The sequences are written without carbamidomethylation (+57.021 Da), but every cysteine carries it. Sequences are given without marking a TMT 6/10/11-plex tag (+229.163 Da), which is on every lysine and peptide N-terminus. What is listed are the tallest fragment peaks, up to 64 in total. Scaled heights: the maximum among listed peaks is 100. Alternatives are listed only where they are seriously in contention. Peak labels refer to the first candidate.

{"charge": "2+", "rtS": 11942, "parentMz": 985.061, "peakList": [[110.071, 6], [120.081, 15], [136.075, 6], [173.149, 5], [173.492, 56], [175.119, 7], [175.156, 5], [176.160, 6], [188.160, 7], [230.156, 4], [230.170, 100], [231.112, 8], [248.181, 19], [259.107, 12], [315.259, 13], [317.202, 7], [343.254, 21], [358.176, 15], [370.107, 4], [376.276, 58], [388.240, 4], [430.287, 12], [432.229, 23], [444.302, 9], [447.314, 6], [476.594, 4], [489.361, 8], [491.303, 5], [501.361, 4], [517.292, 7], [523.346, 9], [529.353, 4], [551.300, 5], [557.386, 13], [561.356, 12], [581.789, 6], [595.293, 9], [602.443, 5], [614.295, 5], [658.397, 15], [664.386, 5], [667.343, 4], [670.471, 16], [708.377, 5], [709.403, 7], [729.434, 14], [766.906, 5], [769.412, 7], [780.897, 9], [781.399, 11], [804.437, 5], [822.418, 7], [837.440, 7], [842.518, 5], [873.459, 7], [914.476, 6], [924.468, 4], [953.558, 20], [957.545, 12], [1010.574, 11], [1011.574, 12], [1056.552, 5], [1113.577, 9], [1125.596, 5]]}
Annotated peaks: y(1) 376.276, y(2) 447.314, y(4) 561.356, y(9) 1056.552, y(10) 1113.577, b(1) 343.254, b(2) 444.302, b(3) 557.386, b(4) 670.471, y(2)-17 430.287, a(1) 315.259, cleaved tag 230.170
Suggested sequence: ITLLWGPPADDGGAK
Confidence: 0.99
Modifications: only the fixed ones
Calculated monoisotopic mass: 1968.1086 Da
Matched intensity: 37%
Bonds covered: 9 of 14
Measured neutral mass: 1968.107 Da
Likely interfering peptide: LSVEALNSLTGEFK (2+, m/z 983.56): y(2) 523.346, b(3) 529.353, b(4) 658.397, b(5) 729.434, b(6) 842.518, y(7) 1010.574

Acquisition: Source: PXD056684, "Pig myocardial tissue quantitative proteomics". Sampled organism(s): Sus scrofa domesticus. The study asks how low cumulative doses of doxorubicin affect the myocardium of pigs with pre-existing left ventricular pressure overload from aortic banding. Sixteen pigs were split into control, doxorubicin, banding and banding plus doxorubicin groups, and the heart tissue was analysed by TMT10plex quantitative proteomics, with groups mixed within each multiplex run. Conditions of this sample: strain: Large White; material: myocardial tissue. The proteins were cleaved with trypsin. Recorded with HCD fragmentation (instrument: Orbitrap Fusion).